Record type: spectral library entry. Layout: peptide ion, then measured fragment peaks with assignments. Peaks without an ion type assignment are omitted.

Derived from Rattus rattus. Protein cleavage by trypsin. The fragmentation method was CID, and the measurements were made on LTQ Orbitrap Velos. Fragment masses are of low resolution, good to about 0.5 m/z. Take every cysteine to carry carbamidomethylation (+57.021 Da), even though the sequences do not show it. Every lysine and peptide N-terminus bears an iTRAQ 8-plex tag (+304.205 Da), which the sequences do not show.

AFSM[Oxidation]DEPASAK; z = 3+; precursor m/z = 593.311
#1 (305.39, 99) y3²⁺
#2 (376.42, 263) b1
#3 (377.50, 25) b1 13C
#4 (380.46, 319) y5-H2O²⁺
#5 (389.49, 999) y5²⁺
#6 (436.84, 44) b5²⁺
#7 (451.45, 851) y1
#8 (452.44, 121) y1 13C
#9 (501.50, 257) b6²⁺
#10 (522.42, 482) y2
#11 (549.98, 395) b7²⁺
#12 (609.46, 701) y3
#13 (628.81, 217) b9²⁺ or y9²⁺
#14 (655.55, 421) b10-H2O²⁺
#15 (662.54, 33) y4-H2O
#16 (680.52, 168) y4
#17 (681.54, 28) y4 13C
#18 (757.53, 162) b4
#19 (758.56, 62) b4 13C
#20 (759.59, 178) y5-H2O
#21 (777.60, 670) y5
#22 (778.59, 199) y5 13C
#23 (872.55, 109) b5
#24 (873.51, 43) b5 13C
#25 (1001.56, 882) b6
#26 (1002.53, 360) b6 13C
#27 (1169.60, 30) b8
Confidence: very strong

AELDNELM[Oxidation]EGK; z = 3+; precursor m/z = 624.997
#1 (376.36, 130) b1
#2 (377.46, 18) b1 13C
#3 (392.88, 344) y4²⁺
#4 (449.40, 189) y5²⁺
#5 (451.38, 280) y1
#6 (452.37, 39) y1 13C
#7 (488.90, 497) b6²⁺
#8 (505.32, 254) b2
#9 (506.36, 31) b2 13C
#10 (508.35, 999) y2
#11 (509.34, 138) y2 13C
#12 (513.85, 34) y6²⁺
#13 (545.32, 284) b7²⁺
#14 (571.03, 33) y7²⁺
#15 (590.39, 34) a3
#16 (637.42, 829) y3
#17 (638.41, 156) y3 13C
#18 (683.56, 194) b9²⁺
#19 (733.47, 158) b4
#20 (734.42, 42) b4 13C
#21 (766.49, 38) y4-H2O
#22 (784.54, 840) y4
#23 (785.48, 309) y4 13C
#24 (847.51, 134) b5
#25 (848.49, 41) b5 13C
#26 (897.57, 77) y5
#27 (898.65, 28) y5 13C
#28 (958.53, 38) b6-H2O
#29 (959.58, 21) b6-H2O 13C
#30 (976.52, 700) b6
#31 (977.53, 229) b6 13C
#32 (1071.60, 95) b7-H2O
#33 (1089.60, 517) b7
#34 (1090.58, 206) b7 13C
#35 (1236.68, 34) b8
Confidence: very strong

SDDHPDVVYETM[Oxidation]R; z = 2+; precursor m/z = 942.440
#1 (507.28, 313) b2
#2 (622.19, 999) b3
#3 (623.21, 141) b3 13C
#4 (759.20, 287) b4
#5 (971.11, 177) b6
#6 (972.31, 59) b6 13C
#7 (1262.62, 645) y10
#8 (1263.68, 307) y10 13C
Confidence: very strong

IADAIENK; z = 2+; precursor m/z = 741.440
#1 (390.36, 138) a1
#2 (418.37, 702) b1
#3 (419.41, 63) b1 13C
#4 (451.37, 175) y1
#5 (452.33, 24) y1 13C
#6 (461.36, 22) a2
#7 (489.34, 226) b2
#8 (490.33, 42) b2 13C
#9 (565.38, 332) y2
#10 (566.39, 30) y2 13C
#11 (604.39, 999) b3
#12 (605.40, 181) b3 13C
#13 (647.51, 25) a4
#14 (675.47, 377) b4
#15 (694.48, 266) y3
#16 (695.45, 62) y3 13C
#17 (760.52, 97) a5
#18 (788.54, 353) b5
#19 (807.57, 185) y4
#20 (808.59, 65) y4 13C
#21 (860.55, 27) y5-H2O
#22 (861.52, 40) y5-NH3
#23 (878.63, 793) y5
#24 (879.62, 280) y5 13C
#25 (917.61, 280) b6
#26 (918.61, 111) b6 13C
#27 (975.69, 28) y6-H2O
#28 (993.64, 300) y6
#29 (994.62, 109) y6 13C
#30 (1031.68, 210) b7
#31 (1032.67, 103) b7 13C
#32 (1046.66, 27) y7-H2O
#33 (1047.70, 49) y7-NH3
#34 (1064.66, 838) y7
#35 (1065.65, 301) y7 13C
Confidence: very strong

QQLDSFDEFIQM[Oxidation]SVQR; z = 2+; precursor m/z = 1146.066
#1 (433.30, 350) b1
#2 (489.32, 101) y4
#3 (561.34, 376) b2
#4 (674.50, 273) b3
#5 (764.37, 114) y6
#6 (772.49, 114) b4-NH3
#7 (789.53, 999) b4
#8 (790.51, 321) b4 13C
#9 (876.62, 119) b5
#10 (1024.57, 157) y8
#11 (1025.67, 84) y8 13C
#12 (1153.57, 237) y9
#13 (1154.61, 131) y9 13C
#14 (1267.53, 256) b8
#15 (1414.70, 221) b9
#16 (1502.71, 483) y12
#17 (1503.69, 470) y12 13C
#18 (1527.69, 266) b10
#19 (1528.74, 167) b10 13C
#20 (1617.69, 158) y13
#21 (1618.65, 158) y13 13C
#22 (1655.78, 157) b11
#23 (1656.75, 144) b11 13C
#24 (1730.76, 133) y14
Confidence: very strong